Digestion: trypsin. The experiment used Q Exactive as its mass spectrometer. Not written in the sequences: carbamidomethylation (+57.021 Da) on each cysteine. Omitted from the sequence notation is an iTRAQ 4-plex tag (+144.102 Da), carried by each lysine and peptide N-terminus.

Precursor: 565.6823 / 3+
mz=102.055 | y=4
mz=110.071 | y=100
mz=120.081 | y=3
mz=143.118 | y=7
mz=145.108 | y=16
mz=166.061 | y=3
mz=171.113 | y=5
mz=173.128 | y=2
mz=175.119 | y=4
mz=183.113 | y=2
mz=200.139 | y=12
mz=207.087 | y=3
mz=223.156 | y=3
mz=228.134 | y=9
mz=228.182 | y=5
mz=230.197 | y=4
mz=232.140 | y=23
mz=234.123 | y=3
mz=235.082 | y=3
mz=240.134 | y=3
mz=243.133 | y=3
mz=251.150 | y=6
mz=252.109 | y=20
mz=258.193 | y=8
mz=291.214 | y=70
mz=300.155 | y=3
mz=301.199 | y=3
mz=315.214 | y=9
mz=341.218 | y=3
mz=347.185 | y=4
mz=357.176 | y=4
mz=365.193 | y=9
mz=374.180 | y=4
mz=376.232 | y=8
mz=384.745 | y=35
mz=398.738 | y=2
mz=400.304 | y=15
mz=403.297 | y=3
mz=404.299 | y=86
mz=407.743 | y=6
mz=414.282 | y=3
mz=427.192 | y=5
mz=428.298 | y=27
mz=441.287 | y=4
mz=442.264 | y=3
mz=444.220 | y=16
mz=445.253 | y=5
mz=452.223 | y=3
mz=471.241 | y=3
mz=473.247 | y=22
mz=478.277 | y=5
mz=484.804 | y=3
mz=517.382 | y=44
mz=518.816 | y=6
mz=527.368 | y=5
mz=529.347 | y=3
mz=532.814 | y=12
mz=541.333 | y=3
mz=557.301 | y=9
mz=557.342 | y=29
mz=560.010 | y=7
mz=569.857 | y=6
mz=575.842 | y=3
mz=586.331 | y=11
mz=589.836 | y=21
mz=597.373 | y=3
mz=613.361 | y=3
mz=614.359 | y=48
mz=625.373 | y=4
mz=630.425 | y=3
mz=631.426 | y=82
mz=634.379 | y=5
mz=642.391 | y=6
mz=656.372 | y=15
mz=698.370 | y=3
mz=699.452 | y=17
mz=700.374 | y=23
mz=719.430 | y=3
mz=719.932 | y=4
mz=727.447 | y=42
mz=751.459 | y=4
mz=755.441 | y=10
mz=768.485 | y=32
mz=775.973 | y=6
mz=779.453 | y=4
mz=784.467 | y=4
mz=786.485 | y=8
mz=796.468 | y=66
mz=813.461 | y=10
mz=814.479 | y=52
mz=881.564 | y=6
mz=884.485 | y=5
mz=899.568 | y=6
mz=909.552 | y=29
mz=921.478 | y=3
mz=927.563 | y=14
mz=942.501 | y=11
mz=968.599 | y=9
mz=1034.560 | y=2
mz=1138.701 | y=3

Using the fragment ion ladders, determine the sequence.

In neutral form, the 3+ precursor at m/z 565.6823 has a mass of 1694.025 Da.

Take water plus a proton (19.018) as the start and read the y series from the C-terminus:
y1 291.214: +272.196 = K(+144.10)
y2 404.299: +113.085 = L/I
y3 517.382: +113.083 = L/I
y4 631.426: +114.044 = N
y5 768.485: +137.059 = H
y6 881.564: +113.079 = L/I
y7 968.599: +87.035 = S
y9 1138.701: +170.102 = a gap that could be A + V, or G + L/I
Beyond the last y ion, up to the whole peptide (MH+): 556.33 = residues left unassigned

b ladder (N-terminus first), start = proton (1.007):
b1 258.193: +257.186 = L/I with the terminal +144.10
b2 315.214: +57.021 = G
b3 428.298: +113.084 = L/I
b4 557.342: +129.044 = E
b5 614.359: +57.017 = G
b6 727.447: +113.088 = L/I
b7 814.479: +87.032 = S
b8 927.563: +113.084 = L/I

Result: LGIEGLSLHNILK, 1694.033 Da (calculated). Note that the steps do not separate L from I.

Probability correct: 99%
Peak assignments: immonium E (102.055), immonium H (110.071), internal-GI-CO (143.118), whole tag (145.108), internal-GI (171.113), internal-NI-CO (200.139), internal-LH-CO (223.156), internal-NI (228.134), a1 (230.197), internal-IE (243.133), internal-LH (251.150), internal-HN (252.109), b1 (258.193), y1 (291.214), internal-GIE (300.155), b2 (315.214), internal-NIL (341.218), internal-GIEG (357.176), internal-LHN (365.193), y5-NH3++ (376.232), y5++ (384.745), a3 (400.304), y2 (404.299), b3 (428.298), y6++ (441.287), internal-SLHN (452.223), internal-LHNI (478.277), y7++ (484.804), y3 (517.382), a4 (529.347), b9++ (532.814), b4 (557.342), prec-NH3+++ (560.010), y9++ (569.857), b10++ (589.836), b5 (614.359), y10-H2O++ (625.373), y4 (631.426), y10++ (634.379), a6 (699.452), y12++ (719.430), y12++ iso1 (719.932), b6 (727.447), y5-NH3 (751.459), y5 (768.485), a7 (786.485), b7-H2O (796.468), b7 (814.479), y6 (881.564), a8 (899.568), b8-H2O (909.552), b8 (927.563), y7 (968.599), y9 (1138.701)